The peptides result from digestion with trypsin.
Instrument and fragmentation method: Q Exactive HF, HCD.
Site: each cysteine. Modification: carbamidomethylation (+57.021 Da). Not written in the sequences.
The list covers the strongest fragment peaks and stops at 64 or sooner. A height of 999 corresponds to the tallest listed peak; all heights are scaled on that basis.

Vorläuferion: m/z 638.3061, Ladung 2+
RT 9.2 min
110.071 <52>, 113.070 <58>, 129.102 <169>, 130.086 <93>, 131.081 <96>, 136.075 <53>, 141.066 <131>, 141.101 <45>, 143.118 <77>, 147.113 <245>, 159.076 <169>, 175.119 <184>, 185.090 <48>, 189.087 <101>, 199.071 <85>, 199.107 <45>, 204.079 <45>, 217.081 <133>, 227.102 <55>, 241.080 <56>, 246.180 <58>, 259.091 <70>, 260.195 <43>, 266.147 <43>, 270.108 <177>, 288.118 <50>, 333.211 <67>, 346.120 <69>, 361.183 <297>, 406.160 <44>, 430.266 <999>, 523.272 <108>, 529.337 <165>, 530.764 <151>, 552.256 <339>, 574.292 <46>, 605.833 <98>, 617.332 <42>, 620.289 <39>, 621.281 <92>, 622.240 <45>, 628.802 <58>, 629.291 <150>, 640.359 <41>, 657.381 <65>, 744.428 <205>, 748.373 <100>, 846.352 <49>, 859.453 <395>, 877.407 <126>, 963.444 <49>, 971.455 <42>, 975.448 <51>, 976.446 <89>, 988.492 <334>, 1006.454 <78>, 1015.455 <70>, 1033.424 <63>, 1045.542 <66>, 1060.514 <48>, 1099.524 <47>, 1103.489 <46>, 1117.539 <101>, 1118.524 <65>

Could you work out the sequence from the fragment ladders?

The precursor at m/z 638.3061 with charge 2+ has a neutral mass of 1274.598 Da.

y series read C-terminus first; origin at water plus a proton (19.018):
y1 147.113: +128.095 = K
y2 246.180: +99.067 = V
y3 333.211: +87.031 = S
y4 430.266: +97.055 = P
y5 529.337: +99.071 = V
y6 657.381: +128.044 = Q
y7 744.428: +87.047 = S
y8 859.453: +115.025 = D
y9 988.492: +129.039 = E
y10 1117.539: +129.047 = E
Between the last y ion and the whole peptide (MH+): 158.07 = perhaps A + S, or G + T (order unknown)

b ions, from the N-terminus, starting at a proton (1.007):
b2 159.076: +158.069 = perhaps A + S, or G + T (order unknown)
b3 288.118: +129.042 = E
b? 846.352: +558.234 = residues left unassigned

These singly charged ions give only part of the sequence: <158.069>EEDSQVPSVK.

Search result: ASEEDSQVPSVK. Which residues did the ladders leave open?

- AS: calculated 158.069, observed 158.069
The whole peptide comes to 1274.599 Da, against 1274.598 measured.

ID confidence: secure
Fragment ions:
430.266 → y4
859.453 → y8
988.492 → y9
147.113 → y1
744.428 → y7
270.108 → b3-H2O
129.102 → y1-H2O
159.076 → b2
529.337 → y5
629.291 → p-H2O++
217.081 → int. SE
141.066 → b2-H2O
189.087 → int. SE-CO
1117.539 → y10
131.081 → a2
130.086 → y1-NH3
199.071 → int. SE-H2O
259.091 → int. EE
333.211 → y3
657.381 → y6
246.180 → y2
241.080 → int. EE-H2O
288.118 → b3
846.352 → b8
185.090 → int. PS
1099.524 → y10-H2O
971.455 → y9-NH3
640.359 → y6-NH3